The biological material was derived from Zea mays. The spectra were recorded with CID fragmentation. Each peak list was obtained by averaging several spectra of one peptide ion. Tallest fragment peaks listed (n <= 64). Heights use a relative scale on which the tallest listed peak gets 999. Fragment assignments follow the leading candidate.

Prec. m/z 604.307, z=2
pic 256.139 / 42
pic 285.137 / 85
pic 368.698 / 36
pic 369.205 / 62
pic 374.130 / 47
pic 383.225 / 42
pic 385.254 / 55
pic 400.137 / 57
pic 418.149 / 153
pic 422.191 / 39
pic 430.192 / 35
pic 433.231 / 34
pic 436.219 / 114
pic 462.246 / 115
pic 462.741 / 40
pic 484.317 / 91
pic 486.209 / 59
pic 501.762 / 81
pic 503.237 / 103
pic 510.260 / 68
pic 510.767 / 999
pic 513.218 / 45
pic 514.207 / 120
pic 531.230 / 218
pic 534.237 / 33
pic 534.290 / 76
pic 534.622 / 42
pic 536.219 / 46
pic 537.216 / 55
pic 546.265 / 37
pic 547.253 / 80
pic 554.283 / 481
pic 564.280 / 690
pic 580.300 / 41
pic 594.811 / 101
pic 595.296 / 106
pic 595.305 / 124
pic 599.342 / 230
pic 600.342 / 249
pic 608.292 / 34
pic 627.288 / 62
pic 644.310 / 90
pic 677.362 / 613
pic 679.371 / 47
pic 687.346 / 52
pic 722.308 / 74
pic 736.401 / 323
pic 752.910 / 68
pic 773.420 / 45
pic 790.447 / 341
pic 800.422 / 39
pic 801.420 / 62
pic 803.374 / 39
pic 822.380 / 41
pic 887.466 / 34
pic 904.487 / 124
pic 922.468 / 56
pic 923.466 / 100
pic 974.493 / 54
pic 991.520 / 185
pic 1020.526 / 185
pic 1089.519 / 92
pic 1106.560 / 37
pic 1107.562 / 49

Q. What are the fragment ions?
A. 436.22 [y3 +FNR], 564.28 [y4 +Q], 677.36 [y5 +I], 790.45 [y6 +L], 904.49 [y7 +N], 991.52 [y8 +S], 1106.56 [y9 +D], 418.15 [b4], 531.23 [b5 +L], 644.31 [b6 +I], 546.27 [y4-H2O], 547.25 [y4-NH3], 773.42 [y6-NH3], 887.47 [y7-NH3], 974.49 [y8-NH3], 1089.52 [y9-NH3], 400.14 [b4-H2O], 513.22 [b5-H2O], 514.21 [b5-NH3], 627.29 [b6-NH3], 503.24 [a5], 595.31 [precursor-H2O++], 430.19 [internal DSNL], 1107.56 [y9 M+1]

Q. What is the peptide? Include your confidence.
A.
#1 TDSNLIQFNR | 99%

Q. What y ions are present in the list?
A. y3, y4, y5, y6, y7, y8 and y9.